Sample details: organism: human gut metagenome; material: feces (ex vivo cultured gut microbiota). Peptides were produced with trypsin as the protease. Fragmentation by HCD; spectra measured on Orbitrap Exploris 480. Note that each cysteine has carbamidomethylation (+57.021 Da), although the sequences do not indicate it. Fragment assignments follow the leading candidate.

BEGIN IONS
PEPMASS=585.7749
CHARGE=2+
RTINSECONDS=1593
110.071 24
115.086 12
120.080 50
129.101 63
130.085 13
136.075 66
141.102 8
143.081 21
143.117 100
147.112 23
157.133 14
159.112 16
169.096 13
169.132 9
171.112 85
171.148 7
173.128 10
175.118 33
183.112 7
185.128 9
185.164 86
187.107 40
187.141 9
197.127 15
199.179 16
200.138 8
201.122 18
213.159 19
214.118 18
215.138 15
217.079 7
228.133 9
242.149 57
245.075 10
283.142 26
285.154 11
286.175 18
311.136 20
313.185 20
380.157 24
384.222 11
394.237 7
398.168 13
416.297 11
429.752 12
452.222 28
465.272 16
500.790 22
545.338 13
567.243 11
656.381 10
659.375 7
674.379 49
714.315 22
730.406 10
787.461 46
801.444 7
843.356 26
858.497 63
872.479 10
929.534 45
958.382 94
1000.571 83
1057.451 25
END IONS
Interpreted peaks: 120.080 F immonium | 136.075 Y immonium | 175.118 y1 | 185.164 a2 | 213.159 b2 | 452.222 y3 | 567.243 y4 | 714.315 y5 | 843.356 y6 | 958.382 y7 | 1057.451 y8
What it could be:
1. IVDEFDYNR | 0.99
Precursor error: -0.0 ppm
Cleavages seen: 7 of 8
Residues the ladder does not order: Y7-N8